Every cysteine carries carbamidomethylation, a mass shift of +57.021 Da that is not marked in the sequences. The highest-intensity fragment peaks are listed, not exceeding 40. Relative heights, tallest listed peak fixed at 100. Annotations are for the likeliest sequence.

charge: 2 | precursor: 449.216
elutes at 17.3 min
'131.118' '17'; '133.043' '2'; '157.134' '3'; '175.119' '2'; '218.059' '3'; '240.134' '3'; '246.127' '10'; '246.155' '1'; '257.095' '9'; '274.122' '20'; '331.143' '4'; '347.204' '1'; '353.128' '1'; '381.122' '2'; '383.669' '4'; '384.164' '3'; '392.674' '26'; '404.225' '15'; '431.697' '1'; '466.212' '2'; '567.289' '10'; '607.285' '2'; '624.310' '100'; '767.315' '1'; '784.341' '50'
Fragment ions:
mz,ion
175.119,y1
246.155,y2
347.204,y3
404.225,y4
567.289,y5
624.310,y6
784.341,y7
392.674,y7²⁺
274.122,b2
331.143,b3
607.285,y6-NH3
767.315,y7-NH3
383.669,y7-H2O²⁺
384.164,y7-NH3²⁺
246.127,a2
218.059,int CG
381.122,int CGY
133.043,immonium C(cam)
Candidate sequences:
* ICGYGTAR	0.99
Molecular formula: C37H60N12O12S
Share of listed intensity explained: 88%
Bond coverage: 7 of 7
Observed mass: 896.417 Da
Residues the ladder does not order: none

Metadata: The sample: run type: standard. Fragmentation = HCD. Source: synthetic peptides.